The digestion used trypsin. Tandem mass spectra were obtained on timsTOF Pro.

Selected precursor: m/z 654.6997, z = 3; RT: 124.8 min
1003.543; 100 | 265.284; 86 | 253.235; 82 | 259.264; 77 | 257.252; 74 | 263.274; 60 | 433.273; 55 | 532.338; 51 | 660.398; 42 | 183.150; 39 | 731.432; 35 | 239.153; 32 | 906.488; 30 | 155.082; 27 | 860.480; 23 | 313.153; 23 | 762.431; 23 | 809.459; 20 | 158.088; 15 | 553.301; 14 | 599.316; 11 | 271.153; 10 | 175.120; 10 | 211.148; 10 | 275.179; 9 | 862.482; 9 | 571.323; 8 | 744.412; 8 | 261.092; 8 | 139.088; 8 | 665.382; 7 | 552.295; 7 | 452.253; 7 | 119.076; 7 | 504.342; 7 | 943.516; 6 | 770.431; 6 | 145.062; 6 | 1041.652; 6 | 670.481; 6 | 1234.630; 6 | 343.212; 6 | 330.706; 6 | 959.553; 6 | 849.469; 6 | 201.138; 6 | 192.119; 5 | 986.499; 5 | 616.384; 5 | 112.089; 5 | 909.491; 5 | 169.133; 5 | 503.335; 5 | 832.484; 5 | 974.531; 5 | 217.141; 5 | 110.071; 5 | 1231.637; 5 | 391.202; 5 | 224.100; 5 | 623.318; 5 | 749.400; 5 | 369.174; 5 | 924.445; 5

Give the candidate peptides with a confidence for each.
[+304.2071]-QVQAEVPGSPIFVMR (firm)

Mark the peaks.
y1 175.120, b1 433.273, internal PGSPI 452.253, a2 504.342, b2 532.338, y4 552.295, internal PGSPIF 599.316, b3 660.398, y5 665.382, b4 731.432, y6 762.431, a5 832.484, y7 849.469, b5 860.480, y8 906.488, b6 959.553, y9-NH3 986.499, y9 1003.543, y11 1231.637